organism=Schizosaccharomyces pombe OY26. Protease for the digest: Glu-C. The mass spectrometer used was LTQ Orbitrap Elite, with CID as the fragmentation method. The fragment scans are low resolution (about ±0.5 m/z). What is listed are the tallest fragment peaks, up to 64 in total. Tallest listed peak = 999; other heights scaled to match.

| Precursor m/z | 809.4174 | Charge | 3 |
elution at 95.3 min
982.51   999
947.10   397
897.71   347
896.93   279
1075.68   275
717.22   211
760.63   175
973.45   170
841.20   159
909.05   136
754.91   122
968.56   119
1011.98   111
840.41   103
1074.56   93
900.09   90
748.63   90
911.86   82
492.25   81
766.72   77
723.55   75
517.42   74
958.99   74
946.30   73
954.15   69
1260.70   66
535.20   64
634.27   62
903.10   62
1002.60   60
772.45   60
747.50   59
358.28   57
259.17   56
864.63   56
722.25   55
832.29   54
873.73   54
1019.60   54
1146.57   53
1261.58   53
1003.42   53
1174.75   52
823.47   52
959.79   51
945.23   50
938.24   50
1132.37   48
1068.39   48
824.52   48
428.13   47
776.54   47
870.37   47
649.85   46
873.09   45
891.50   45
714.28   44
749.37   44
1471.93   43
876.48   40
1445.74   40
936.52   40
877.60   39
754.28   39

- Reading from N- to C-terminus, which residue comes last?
  It is glutamate (E).

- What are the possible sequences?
  YDGKAVLAYWLNRSPSISKEE (confidence 99%)

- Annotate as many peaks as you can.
  492.25 is y4; 535.20 is b5; 634.27 is b6; 723.55 is y12^2; 747.50 is b7; 760.63 is b20^3; 772.45 is y7-17; 840.41 is y14^2; 876.48 is y8; 896.93 is y15^2; 911.86 is b16^2; 973.45 is y17-18^2 or y17-17^2; 982.51 is y17^2; 1011.98 is b18^2; 1074.56 is y19^2; 1075.68 is b19^2; 1132.37 is y20^2; 1146.57 is y10; 1445.74 is y12

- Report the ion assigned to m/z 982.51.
  The identity of the m/z 982.51 peak is y17^2: the last 17 residues (AVLAYWLNRSPSISKEE), charge 2+.